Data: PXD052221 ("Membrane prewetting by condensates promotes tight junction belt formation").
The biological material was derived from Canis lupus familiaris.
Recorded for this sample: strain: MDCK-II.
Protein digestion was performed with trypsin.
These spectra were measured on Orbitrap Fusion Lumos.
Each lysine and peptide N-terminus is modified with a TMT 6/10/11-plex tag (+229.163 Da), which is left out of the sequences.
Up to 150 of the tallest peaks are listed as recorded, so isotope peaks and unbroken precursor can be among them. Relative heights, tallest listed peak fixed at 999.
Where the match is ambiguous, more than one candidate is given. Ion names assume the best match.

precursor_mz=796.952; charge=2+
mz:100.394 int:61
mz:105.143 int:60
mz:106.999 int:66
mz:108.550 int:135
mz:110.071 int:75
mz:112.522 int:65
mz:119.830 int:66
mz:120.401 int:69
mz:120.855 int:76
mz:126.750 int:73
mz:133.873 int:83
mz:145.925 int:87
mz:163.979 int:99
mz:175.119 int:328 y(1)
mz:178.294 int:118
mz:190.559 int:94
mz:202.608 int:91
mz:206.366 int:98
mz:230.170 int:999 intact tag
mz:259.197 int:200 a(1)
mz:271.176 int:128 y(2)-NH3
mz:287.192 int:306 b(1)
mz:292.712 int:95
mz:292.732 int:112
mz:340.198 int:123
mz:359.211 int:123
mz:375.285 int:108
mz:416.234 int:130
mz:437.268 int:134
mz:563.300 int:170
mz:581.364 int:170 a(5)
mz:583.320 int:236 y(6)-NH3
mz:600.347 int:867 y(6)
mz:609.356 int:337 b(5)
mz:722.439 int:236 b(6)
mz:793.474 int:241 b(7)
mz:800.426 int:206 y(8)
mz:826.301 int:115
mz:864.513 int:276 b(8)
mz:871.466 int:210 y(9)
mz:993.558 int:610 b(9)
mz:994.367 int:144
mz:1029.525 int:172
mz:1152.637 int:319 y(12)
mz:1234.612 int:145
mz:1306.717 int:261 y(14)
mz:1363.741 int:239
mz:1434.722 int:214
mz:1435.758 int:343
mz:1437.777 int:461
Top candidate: GPGPALAAEPAGSLR [secure]
Monoisotopic mass: 1591.8885 Da
Intensity explained: 58%
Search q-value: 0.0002
Neutral mass: 1591.889 Da
Residues whose order the peaks leave open: P2-G3, P4-A5, P10-L14